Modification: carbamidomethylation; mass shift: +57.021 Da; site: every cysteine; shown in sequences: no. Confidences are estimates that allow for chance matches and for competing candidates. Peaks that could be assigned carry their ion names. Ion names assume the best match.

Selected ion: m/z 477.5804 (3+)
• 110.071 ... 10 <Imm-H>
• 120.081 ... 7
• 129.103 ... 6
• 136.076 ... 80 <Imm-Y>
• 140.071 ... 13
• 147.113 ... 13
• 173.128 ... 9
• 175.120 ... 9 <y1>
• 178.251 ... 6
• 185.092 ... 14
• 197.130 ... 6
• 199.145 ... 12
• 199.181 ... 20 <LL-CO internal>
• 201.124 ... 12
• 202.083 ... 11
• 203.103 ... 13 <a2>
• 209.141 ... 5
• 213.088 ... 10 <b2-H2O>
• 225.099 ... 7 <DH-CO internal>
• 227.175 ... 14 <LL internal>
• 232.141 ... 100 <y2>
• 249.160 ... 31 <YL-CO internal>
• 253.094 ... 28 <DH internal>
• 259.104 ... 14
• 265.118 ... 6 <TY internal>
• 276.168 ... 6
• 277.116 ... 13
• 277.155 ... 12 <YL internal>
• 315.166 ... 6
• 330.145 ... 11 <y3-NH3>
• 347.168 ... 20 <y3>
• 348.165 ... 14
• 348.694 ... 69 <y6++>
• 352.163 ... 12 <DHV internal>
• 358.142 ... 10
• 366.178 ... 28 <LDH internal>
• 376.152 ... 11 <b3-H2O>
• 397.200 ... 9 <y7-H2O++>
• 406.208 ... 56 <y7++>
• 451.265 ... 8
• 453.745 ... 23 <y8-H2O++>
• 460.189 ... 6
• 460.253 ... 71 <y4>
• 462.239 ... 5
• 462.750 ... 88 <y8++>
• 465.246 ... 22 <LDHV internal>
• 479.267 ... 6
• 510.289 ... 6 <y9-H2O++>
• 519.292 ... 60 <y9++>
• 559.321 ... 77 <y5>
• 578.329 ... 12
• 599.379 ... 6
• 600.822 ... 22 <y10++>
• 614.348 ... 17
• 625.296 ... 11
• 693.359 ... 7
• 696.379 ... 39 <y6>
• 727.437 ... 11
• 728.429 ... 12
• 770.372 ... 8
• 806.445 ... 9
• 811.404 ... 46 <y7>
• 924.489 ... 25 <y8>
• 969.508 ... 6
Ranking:
#1 ETYLLDHVIDGR (0.99)
Intensity explained: 77%
Bond coverage: 10 of 11
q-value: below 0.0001
Taxon: Caenorhabditis elegans
Measured neutral mass: 1429.719 Da

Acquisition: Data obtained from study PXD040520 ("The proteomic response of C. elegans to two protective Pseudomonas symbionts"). Sample origin: Caenorhabditis elegans. Recorded for this sample: material: whole body; genotype: wild type; treatment: Escherichia coli OP50 (control); time: 12 h post L4 (young adult); medium: peptone-free medium plates. Protein cleavage by trypsin. The spectra come from Orbitrap Fusion Lumos, and fragmentation was by HCD.